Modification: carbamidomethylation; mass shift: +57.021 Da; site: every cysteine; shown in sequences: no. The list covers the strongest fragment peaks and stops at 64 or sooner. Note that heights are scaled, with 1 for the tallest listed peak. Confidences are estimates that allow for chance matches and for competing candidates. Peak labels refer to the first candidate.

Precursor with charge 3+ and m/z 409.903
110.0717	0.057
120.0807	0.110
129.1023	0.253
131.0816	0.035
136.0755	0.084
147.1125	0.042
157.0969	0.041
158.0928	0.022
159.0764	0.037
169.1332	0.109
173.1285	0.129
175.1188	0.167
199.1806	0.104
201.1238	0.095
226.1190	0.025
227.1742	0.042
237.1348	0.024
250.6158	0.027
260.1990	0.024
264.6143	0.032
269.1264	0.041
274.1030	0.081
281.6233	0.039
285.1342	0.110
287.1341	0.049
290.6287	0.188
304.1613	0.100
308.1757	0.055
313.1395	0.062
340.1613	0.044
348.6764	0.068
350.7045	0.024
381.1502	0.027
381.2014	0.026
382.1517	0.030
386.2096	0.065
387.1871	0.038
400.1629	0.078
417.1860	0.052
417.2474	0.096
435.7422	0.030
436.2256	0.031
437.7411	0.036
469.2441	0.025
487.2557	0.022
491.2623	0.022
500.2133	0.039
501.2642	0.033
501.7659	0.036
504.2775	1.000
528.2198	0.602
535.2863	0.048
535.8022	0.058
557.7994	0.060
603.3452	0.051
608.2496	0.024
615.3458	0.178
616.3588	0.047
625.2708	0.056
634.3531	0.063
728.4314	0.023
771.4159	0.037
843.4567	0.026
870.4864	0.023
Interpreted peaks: 147.11 y1; 615.35 y5; 308.18 y5++; 728.43 y6; 843.46 y7; 501.26 y9++; 557.80 y10++; 227.17 b2; 129.10 y1-H2O; 199.18 a2; 501.77 y9++ iso1
Best candidate: ILSADIPENKK
How sure: very likely
Other contenders: none
PTMs: none; Calculated mass: 1226.6871 Da; Explained intensity: 16%; Cleavages seen: 6 of 10; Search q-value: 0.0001; Precursor neutral mass: 1226.687 Da
Another precursor seems to contribute: FHDQPVSIER, charge 3, m/z 409.88; its peaks: 175.12 y1; 285.13 b2; 304.16 y2; 400.16 b3; 417.25 y3; 504.28 y4; 528.22 b4; 603.35 y5; 625.27 b5

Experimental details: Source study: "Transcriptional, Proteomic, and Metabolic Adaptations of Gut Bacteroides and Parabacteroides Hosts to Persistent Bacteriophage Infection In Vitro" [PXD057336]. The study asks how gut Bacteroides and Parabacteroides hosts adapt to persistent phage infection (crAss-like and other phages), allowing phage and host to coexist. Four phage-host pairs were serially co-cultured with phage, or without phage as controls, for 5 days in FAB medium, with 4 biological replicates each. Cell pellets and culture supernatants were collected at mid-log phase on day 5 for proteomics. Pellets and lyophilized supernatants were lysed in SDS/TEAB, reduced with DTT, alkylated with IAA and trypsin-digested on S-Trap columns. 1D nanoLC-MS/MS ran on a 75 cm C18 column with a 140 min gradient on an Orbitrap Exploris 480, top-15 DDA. Proteolysis: trypsin. The instrument in this experiment was Orbitrap Exploris 480; ions were fragmented by HCD.